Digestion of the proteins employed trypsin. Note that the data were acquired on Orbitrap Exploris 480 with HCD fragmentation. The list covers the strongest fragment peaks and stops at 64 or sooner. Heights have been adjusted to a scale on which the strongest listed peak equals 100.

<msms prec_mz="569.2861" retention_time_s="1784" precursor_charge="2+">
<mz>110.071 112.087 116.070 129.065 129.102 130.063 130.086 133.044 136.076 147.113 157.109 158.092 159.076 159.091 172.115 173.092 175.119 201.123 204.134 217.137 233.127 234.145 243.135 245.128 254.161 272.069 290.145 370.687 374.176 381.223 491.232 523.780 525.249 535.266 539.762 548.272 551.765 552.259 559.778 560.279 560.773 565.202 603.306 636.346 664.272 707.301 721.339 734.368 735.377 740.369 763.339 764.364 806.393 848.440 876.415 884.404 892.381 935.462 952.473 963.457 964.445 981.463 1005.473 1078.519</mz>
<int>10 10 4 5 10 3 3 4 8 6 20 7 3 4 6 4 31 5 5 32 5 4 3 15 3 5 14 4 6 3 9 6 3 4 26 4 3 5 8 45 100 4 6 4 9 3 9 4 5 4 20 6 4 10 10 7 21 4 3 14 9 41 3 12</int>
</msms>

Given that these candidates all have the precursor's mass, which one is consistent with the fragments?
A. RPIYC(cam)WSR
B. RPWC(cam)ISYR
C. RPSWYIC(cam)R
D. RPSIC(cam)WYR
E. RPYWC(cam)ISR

E (RPYWC(cam)ISR). The counts of b and y ions that match are 7 for A, 6 for B, 6 for C, 6 for D and 11 for E.

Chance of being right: 0.99
Fragment annotation:
560.773 precursor-NH3²⁺
560.279 precursor-H2O²⁺
981.463 y7
175.119 y1
157.109 y1-H2O
763.339 b5
245.128 y2-NH3
963.457 b7
112.087 imm. R-NH3
876.415 b6
964.445 y7-NH3
491.232 y7²⁺
721.339 y5
136.076 imm. Y
884.404 y6
158.092 y1-NH3
603.306 b4
201.123 internal IS
935.462 a7
133.044 imm. C(cam)
535.266 y4
159.091 imm. W
254.161 b2